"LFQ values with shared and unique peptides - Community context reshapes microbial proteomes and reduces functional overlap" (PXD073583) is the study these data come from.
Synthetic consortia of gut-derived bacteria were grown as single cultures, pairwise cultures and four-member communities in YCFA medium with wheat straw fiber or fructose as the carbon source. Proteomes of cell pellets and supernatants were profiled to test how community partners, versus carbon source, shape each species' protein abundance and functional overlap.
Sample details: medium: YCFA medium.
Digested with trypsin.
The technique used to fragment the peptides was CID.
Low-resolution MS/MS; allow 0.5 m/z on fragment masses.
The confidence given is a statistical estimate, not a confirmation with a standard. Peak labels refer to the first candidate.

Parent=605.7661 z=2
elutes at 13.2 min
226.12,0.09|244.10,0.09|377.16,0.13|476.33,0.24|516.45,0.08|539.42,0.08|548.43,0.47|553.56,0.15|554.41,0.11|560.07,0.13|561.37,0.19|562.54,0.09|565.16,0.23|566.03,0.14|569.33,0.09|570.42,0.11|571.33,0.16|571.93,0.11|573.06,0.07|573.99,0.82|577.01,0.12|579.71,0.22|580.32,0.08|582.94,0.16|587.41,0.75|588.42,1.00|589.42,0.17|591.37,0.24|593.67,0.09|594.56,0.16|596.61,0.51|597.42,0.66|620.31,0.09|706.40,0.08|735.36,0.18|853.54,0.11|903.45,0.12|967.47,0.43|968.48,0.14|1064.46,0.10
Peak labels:
ion	m/z
precursor-H2O²⁺	596.61
y9²⁺	548.43
y8	967.47
y4	476.33
y5	591.37
b6	735.36
y8 iso1	968.48
y3	377.16
y7	853.54
b9	1064.46
b2-H2O	226.12
b5	620.31
b2	244.10
y6	706.40
y9-H2O²⁺	539.42
Leading candidate: DKNM(ox)DDVTEK
Confidence: 0.99
Modified residues: oxidation on M4 | Error: -0.6 ppm | Explained intensity: 33% | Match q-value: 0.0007 | Neutral mass: 1209.518 Da